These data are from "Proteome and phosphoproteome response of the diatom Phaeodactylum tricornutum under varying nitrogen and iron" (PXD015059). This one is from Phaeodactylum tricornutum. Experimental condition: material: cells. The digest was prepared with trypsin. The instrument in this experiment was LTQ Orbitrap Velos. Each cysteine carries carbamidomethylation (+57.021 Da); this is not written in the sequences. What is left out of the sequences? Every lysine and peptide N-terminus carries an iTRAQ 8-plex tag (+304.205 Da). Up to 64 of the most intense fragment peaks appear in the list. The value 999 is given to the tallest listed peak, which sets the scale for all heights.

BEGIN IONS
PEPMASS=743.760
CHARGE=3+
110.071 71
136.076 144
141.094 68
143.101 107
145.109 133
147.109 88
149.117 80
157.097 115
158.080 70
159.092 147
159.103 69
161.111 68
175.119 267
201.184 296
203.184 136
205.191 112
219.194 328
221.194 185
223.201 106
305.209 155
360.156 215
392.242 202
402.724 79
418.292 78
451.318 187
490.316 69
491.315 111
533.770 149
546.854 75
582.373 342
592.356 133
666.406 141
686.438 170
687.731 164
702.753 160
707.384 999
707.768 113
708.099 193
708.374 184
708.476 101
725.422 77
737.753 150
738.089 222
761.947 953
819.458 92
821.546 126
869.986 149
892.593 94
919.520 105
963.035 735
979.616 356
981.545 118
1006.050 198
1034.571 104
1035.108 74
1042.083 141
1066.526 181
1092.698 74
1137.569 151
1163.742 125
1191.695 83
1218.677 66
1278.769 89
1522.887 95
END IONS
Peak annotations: [(175.119, "y1"), (708.476, "y3"), (821.546, "y4"), (892.593, "y5"), (979.616, "y6"), (490.316, "y6^2"), (1092.698, "y7"), (546.854, "y7^2"), (1163.742, "y8"), (582.373, "y8^2"), (1278.769, "y9"), (1522.887, "y11"), (761.947, "y11^2"), (819.458, "y12^2"), (869.986, "y13^2"), (919.520, "y14^2"), (392.242, "b1"), (491.315, "b2"), (592.356, "b3"), (707.384, "b4"), (1066.526, "b7"), (1137.569, "b8"), (737.753, "precursor-H2O^3"), (738.089, "precursor-NH3^3"), (360.156, "internal-DPF")]
Peptide candidates:
- SVTDPFDALSALTKR (confidence 0.99)
PTMs: only the fixed ones
Molecular formula: C85[13C]14H165N25[15N]2O30
Theoretical neutral mass: 2228.2626 Da
Matched intensity: 49%
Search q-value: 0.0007
From protein: Uncharacterized protein (PTTT1_LOCUS22019, A0A8J9T2V9)
Protein positions: 748-762
Observed mass: 2228.258 Da
Order not fixed by the main ion series: P5-F6, T13-K14